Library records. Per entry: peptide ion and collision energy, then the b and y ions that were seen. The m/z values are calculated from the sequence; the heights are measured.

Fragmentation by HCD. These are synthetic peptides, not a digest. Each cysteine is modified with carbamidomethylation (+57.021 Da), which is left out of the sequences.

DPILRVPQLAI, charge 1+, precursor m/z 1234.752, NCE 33
(326.1711, 30) = b3, (439.2551, 10) = b4, (541.3344, 60) = y5
(595.3562, 30) = b5, (694.4246, 20) = b6, (796.5040, 10) = y7
(1119.7249, 999) = y10

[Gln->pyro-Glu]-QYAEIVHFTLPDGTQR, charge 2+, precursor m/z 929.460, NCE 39
(175.1190, 180) = y1, (275.1026, 70) = b2, (303.1775, 30) = y2
(346.1397, 500) = b3, (404.2252, 10) = y3, (461.2467, 999) = y4
(475.1823, 609) = b4, (576.2736, 30) = y5, (586.2964, 30) = y10++
(588.2664, 160) = b5, (673.3264, 320) = y6, (687.3348, 30) = b6
(786.4105, 110) = y7, (824.3937, 80) = b7, (887.4581, 290) = y8
(971.4622, 30) = b8, (1034.5265, 330) = y9, (1072.5098, 20) = b9
(1171.5854, 230) = y10, (1270.6538, 90) = y11, (1383.7379, 10) = y12

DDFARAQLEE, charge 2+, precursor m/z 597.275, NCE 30
(148.0604, 669) = y1, (231.0612, 270) = b2, (277.1030, 130) = y2
(378.1296, 110) = b3, (390.1871, 100) = y3, (402.6854, 110) = b7++
(459.2274, 130) = b8++, (605.2678, 120) = b5, (745.3839, 240) = y6
(804.3635, 939) = b7, (816.4210, 360) = y7, (917.4476, 999) = b8
(963.4894, 200) = y8, (1046.4901, 529) = b9